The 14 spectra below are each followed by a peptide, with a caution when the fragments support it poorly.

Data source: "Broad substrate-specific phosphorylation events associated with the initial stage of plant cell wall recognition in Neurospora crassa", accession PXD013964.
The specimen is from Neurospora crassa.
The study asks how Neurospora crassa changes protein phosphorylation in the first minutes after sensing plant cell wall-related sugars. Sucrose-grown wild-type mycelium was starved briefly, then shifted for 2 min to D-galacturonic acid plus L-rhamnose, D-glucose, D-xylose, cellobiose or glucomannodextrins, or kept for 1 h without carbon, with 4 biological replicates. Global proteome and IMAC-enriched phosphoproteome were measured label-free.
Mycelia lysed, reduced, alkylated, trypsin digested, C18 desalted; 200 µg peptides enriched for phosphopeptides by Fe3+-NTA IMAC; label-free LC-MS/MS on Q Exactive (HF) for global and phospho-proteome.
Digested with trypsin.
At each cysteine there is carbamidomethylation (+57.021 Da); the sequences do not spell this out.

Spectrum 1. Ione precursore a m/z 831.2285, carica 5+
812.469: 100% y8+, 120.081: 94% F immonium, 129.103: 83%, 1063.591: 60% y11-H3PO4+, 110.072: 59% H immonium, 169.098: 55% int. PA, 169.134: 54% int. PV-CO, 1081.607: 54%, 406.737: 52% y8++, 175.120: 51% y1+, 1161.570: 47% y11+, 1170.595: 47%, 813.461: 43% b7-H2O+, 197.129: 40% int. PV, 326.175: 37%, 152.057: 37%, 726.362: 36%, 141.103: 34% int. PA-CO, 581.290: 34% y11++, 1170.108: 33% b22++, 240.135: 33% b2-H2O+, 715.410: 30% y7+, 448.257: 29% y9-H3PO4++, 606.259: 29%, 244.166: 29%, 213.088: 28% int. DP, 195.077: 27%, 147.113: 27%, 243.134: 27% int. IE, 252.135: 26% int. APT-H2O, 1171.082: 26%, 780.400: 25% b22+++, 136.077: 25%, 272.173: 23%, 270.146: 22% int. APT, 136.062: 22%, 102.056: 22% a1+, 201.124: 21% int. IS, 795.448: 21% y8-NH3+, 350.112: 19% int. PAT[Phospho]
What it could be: {"EKVDLFVHDPSEPAISHAPTPAPVIETIPAT[Phospho]PPASSVVR": "60%"}

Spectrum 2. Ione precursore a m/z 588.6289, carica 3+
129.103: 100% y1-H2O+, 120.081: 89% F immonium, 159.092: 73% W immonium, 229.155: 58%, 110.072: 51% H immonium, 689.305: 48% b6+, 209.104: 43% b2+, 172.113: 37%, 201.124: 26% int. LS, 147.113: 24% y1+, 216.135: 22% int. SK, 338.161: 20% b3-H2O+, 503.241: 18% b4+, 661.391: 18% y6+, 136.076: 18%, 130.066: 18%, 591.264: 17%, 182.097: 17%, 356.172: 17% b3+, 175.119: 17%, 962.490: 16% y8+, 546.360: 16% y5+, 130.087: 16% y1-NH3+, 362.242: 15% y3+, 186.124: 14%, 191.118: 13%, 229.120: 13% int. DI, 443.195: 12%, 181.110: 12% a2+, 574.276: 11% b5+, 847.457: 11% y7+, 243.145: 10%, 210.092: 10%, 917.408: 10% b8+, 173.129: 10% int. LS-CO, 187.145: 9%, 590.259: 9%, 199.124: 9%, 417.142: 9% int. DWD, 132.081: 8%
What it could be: {"HAFFADIDWDALSKK": "99%"}
Molecular formula: C83H118N20O23
Intensity explained: 71%

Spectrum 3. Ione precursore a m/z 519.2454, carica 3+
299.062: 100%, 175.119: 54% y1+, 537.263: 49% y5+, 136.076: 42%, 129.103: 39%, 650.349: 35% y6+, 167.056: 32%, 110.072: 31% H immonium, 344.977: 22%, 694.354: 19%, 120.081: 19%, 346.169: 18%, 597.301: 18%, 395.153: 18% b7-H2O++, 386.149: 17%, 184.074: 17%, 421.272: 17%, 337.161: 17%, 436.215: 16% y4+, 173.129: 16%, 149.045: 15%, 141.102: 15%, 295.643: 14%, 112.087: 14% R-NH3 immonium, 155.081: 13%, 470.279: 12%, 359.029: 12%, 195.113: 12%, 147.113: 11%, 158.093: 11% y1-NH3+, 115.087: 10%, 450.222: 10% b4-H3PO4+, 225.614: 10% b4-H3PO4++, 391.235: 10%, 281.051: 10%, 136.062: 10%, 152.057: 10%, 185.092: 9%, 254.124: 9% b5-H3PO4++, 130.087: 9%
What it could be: {"RSS[Phospho]HGTTVITSSSR": "45%", "RS[Phospho]SHGTTVITSSSR": "40%"}
Same sequence; the site is what is uncertain.

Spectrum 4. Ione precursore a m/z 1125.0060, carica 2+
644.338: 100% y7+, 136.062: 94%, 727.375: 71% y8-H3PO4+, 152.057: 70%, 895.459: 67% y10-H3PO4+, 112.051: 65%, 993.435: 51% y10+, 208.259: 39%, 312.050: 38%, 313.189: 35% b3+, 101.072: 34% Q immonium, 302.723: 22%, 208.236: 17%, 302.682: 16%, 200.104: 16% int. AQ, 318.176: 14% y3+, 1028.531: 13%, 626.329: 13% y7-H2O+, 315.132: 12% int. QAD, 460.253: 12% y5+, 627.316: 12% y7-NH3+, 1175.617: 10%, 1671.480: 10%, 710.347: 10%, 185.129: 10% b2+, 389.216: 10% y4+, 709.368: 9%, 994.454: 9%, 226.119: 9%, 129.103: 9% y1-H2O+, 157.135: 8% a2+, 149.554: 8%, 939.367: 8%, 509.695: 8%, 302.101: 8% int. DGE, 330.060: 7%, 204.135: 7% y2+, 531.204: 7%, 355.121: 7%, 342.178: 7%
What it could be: {"LAQADGETAGDQVPAT[Phospho]PSAANGK": "90%"}
Molecular formula: C89H146N27O39P
Intensity explained: 50%

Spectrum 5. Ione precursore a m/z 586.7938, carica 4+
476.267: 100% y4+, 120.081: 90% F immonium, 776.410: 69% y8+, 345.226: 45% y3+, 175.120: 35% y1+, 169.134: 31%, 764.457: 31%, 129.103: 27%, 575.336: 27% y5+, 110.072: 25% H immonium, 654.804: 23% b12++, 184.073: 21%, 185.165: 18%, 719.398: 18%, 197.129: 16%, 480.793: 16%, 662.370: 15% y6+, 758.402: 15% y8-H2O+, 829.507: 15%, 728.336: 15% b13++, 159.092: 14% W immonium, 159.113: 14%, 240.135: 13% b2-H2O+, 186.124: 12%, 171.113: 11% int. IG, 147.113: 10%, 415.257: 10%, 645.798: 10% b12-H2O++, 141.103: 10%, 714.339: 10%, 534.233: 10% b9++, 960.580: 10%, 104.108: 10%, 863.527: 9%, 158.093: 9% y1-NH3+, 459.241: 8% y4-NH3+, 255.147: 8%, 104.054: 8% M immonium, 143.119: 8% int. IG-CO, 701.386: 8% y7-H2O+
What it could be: {"EKEDGWNHAIGAFLGGSVMGLR": "90%"}
Molecular formula: C103H158N30O31S
Intensity explained: 65%

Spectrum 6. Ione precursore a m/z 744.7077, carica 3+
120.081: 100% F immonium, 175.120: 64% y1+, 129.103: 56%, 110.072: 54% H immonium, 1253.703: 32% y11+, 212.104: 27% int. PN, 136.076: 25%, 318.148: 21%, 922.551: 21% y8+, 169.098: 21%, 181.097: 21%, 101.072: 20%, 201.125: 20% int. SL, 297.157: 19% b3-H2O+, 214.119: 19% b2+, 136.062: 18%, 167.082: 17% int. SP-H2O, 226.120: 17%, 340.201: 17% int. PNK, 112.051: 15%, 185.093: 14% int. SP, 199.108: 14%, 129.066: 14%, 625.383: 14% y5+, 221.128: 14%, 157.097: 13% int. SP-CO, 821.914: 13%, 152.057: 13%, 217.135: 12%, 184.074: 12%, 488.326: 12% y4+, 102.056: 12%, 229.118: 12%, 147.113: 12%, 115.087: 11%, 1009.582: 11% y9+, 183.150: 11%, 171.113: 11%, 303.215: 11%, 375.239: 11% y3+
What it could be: {"VNTASS[Phospho]PNKPFSPSLHLTVR": "55%", "VNT[Phospho]ASSPNKPFSPSLHLTVR": "20%", "VNTAS[Phospho]SPNKPFSPSLHLTVR": "15%"}
Same sequence; the site is what is uncertain.

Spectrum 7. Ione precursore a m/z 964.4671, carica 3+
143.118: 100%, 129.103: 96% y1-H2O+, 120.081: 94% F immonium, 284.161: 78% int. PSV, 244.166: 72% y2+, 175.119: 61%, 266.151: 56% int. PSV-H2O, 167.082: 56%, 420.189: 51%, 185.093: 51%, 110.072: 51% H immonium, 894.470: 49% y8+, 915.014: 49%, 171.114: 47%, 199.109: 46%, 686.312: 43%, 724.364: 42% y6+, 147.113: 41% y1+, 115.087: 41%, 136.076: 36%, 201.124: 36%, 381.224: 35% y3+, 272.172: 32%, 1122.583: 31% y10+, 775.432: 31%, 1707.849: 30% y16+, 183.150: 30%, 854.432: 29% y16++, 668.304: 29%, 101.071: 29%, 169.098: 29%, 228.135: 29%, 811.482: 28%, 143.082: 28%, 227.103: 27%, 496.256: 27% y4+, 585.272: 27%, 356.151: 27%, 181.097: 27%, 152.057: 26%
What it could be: {"SSPTTFT[Phospho]PSVVPSSNSLDLGILDDHPK": "30%", "SS[Phospho]PTTFTPSVVPSSNSLDLGILDDHPK": "25%", "SSPTTFTPS[Phospho]VVPSSNSLDLGILDDHPK": "10%", "S[Phospho]SPTTFTPSVVPSSNSLDLGILDDHPK": "5%"}
Same sequence; the site is what is uncertain.

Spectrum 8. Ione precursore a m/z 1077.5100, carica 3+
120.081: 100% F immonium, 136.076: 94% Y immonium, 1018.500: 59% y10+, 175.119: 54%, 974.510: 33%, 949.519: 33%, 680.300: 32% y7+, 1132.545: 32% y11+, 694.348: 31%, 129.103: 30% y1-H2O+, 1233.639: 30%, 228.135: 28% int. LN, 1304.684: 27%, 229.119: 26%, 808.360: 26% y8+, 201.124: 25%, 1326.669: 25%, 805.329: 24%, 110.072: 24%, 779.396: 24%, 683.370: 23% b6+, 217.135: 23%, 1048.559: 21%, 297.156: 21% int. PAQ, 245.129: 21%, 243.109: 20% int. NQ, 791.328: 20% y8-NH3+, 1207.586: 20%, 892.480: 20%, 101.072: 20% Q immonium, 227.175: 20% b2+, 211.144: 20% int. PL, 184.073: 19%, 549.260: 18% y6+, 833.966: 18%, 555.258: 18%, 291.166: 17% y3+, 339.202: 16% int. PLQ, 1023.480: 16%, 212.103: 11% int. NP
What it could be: {"LLNQVDPAQSYEEFYMAVNPLQMNGSSGK": "90%"}
Molecular formula: C141H216N36O47S2
Intensity explained: 53%

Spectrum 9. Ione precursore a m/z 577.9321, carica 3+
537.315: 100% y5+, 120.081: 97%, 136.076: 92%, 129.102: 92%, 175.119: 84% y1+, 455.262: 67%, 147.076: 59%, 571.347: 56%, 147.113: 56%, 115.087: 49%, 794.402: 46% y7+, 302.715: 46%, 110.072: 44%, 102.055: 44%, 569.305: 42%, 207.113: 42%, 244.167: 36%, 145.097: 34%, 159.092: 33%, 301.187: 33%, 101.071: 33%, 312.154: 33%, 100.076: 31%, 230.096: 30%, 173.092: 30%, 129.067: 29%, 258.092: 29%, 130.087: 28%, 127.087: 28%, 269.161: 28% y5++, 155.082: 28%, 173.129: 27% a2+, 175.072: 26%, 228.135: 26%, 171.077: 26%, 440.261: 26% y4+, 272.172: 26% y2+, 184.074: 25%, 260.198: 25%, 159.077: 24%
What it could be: {"SLS[Phospho]NIDDIPCPPAPR": "45%", "S[Phospho]LSNIDDIPCPPAPR": "45%"}
Same sequence; the site is what is uncertain.

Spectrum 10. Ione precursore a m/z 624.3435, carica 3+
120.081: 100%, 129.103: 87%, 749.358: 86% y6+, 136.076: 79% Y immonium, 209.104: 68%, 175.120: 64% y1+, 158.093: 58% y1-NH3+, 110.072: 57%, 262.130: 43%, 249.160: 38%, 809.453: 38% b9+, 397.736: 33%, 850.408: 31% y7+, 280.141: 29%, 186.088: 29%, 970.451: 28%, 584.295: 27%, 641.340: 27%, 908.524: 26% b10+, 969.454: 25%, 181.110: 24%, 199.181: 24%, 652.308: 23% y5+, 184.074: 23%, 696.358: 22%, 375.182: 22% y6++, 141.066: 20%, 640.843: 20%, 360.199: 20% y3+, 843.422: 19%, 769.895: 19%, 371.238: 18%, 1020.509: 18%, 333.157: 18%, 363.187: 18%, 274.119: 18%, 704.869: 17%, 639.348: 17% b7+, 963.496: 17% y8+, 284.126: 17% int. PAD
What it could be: {"AGVKPADIGVITPYEGQR": "90%"}
Molecular formula: C83H135N23O26
Intensity explained: 36%

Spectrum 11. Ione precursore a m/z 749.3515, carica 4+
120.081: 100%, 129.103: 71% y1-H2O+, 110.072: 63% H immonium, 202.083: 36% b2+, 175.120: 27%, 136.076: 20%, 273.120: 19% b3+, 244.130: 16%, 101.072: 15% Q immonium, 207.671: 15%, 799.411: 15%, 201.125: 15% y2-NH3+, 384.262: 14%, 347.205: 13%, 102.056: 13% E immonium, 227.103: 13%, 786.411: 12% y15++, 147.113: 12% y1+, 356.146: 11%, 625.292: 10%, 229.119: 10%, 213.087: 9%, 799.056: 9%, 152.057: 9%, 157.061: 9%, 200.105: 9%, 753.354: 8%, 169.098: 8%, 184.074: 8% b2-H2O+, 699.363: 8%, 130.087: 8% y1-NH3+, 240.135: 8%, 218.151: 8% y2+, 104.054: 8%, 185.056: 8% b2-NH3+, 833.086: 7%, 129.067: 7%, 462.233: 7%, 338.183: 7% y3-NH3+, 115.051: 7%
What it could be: {"SNAQT[Phospho]PSDLRGESPSRHPTEAAVNGHAK": "25%", "SNAQTPSDLRGES[Phospho]PSRHPTEAAVNGHAK": "25%", "SNAQTPS[Phospho]DLRGESPSRHPTEAAVNGHAK": "5%"}
Same sequence; the site is what is uncertain.

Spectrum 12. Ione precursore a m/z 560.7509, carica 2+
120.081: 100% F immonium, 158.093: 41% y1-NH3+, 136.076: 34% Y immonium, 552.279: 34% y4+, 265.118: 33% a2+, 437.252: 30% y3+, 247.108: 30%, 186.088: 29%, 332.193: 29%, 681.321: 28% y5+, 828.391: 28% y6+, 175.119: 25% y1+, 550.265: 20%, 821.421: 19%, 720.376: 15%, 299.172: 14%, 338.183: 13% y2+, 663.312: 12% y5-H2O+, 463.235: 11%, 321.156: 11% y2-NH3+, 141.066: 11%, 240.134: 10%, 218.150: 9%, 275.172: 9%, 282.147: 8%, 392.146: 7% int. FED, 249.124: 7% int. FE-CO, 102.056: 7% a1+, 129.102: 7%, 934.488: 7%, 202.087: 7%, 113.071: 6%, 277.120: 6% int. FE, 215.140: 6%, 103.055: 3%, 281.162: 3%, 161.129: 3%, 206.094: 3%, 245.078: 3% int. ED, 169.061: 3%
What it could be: {"EYFEDVYR": "99%"}
Molecular formula: C52H69N11O17
Intensity explained: 62%

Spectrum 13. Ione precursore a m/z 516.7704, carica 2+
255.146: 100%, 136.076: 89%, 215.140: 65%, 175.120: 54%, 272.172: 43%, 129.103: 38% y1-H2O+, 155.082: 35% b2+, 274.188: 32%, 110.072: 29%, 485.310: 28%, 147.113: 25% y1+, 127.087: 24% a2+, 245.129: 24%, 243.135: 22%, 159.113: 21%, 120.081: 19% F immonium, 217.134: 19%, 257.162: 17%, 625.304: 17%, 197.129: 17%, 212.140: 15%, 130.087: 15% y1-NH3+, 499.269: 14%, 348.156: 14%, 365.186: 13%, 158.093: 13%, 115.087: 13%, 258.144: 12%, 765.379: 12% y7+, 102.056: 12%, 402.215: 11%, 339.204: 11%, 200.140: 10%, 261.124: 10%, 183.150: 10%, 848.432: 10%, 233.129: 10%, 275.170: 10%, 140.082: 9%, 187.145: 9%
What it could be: {"GPLPSADTFK": "90%"}
Molecular formula: C47H73N11O15
Intensity explained: 18%

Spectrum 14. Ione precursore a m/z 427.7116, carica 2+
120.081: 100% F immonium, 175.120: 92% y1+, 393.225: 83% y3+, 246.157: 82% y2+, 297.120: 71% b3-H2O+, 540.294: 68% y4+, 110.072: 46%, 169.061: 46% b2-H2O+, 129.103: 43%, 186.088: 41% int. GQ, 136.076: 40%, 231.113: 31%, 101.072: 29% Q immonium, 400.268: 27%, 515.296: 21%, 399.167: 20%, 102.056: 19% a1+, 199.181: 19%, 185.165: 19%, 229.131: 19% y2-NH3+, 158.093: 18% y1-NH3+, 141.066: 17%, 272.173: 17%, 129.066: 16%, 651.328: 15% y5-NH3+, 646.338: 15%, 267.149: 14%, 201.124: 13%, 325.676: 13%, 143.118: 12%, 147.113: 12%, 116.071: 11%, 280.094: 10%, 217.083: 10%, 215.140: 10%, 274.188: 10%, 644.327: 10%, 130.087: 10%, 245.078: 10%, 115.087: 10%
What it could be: {"EGQFFAR": "99%"}
Molecular formula: C39H55N11O11
Intensity explained: 58%